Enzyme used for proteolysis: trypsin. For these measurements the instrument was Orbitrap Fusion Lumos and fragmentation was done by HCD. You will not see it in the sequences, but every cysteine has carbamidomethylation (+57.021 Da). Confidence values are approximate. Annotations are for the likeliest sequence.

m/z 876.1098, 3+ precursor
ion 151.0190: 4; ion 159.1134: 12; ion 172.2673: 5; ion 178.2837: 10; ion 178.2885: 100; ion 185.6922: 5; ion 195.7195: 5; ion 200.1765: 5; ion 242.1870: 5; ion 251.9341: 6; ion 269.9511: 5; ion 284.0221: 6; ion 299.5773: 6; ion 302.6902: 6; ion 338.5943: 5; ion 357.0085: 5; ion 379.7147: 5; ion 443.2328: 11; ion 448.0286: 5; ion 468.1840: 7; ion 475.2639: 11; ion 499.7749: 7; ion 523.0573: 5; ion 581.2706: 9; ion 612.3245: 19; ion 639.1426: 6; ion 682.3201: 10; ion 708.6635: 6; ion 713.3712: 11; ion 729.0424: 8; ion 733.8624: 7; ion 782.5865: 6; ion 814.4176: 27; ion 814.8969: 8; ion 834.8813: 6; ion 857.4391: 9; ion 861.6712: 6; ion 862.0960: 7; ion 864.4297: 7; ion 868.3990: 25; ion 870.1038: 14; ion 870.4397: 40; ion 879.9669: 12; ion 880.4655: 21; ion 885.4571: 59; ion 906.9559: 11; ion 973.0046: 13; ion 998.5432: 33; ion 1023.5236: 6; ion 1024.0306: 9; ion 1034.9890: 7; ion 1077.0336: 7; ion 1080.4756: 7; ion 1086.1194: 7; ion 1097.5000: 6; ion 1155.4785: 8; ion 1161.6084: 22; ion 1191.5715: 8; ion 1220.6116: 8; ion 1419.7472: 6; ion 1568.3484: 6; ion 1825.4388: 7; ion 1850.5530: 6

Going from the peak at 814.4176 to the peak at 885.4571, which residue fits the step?
The gap equals 71.0395 and corresponds to alanine (A), which has a residue mass of 71.0371.

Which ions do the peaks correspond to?
y4 = 475.26, y5 +H = 612.32, y6 +T = 713.37, y7 +T = 814.42, y8 +A = 885.46, y8²⁺ = 443.23, y9 +I = 998.54, y9²⁺ = 499.77, y10 +Y = 1161.61, y16²⁺ = 879.97, y17²⁺ +W = 973.00, y18²⁺ +T = 1023.52, y22²⁺ = 1220.61, b6 = 581.27, b7 +T = 682.32, b8 +W = 868.40, b10 +PD = 1080.48, b15²⁺ = 814.90, b17²⁺ +IA = 906.96, a2 = 159.11, precursor-H2O³⁺ = 870.10, precursor-NH3³⁺ = 870.44, y16²⁺ iso1 = 880.47, y18²⁺ iso1 = 1024.03

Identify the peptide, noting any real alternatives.
  SVAGEHTWPDKGSLYIATTHTQAR (confidence 99%)

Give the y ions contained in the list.
y4, y5, y6, y7, y8, y9, y10, y16, y17, y18 and y22.

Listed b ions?
b6, b7, b8, b10, b15 and b17.

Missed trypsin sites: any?
Yes, 1: after K11.